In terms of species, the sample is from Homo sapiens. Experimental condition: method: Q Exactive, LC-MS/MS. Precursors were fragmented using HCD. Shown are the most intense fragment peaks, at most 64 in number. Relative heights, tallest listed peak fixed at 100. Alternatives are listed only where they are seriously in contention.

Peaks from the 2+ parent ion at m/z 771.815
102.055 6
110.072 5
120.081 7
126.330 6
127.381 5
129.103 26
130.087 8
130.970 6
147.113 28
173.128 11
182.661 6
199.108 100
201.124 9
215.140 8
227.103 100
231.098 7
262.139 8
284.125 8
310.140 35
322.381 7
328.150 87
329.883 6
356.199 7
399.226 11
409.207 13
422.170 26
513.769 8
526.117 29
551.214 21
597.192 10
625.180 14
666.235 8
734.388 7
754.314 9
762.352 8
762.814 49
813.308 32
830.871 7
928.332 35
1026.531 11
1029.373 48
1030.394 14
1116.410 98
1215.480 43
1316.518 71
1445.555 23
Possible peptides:
- PETVSTDFDEC[Carbamidomethyl]DK (99%)
Molecular formula: C63H95N15O28S
Protein match: Carbamoyl-phosphate synthase [ammonia], mitochondrial (CPS1, P31327)
Protein positions: 1017-1029
Taxon: Homo sapiens
Neutral mass: 1541.615 Da
Stretches of unproven order: none
Assigned peaks: 102.06 (E immonium), 120.08 (F immonium), 129.10 (y1-H2O), 130.09 (y1-NH3), 147.11 (y1), 173.13 (internal TV-CO), 199.11 (a2), 201.12 (internal TV), 227.10 (b2), 231.10 (internal ET), 262.14 (y2), 310.14 (b3-H2O), 328.15 (b3), 409.21 (b4-H2O), 422.17 (y3), 551.21 (y4), 666.24 (y5), 762.81 (parent-H2O²⁺), 813.31 (y6), 928.33 (y7), 1029.37 (y8), 1116.41 (y9), 1215.48 (y10), 1316.52 (y11), 1445.56 (y12)